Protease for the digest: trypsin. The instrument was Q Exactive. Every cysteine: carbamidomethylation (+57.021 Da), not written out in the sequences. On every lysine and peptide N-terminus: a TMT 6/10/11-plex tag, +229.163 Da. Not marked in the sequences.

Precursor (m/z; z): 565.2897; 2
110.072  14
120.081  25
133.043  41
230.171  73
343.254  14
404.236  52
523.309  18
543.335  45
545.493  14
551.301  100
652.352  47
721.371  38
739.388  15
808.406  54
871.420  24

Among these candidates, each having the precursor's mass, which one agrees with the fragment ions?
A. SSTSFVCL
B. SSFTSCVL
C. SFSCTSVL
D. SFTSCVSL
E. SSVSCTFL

(B)
Matching b and y ions: 2 for A, 4 for B, 1 for C, 1 for D and 1 for E.

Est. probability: 98%
Explained peaks: b2 +SS at 404.236; b3 +F at 551.301; b4 +T at 652.352; b5 +S at 739.388; b5-H2O at 721.371; a3 at 523.309; imm. F at 120.081; imm. C(cam) at 133.043; whole tag at 230.171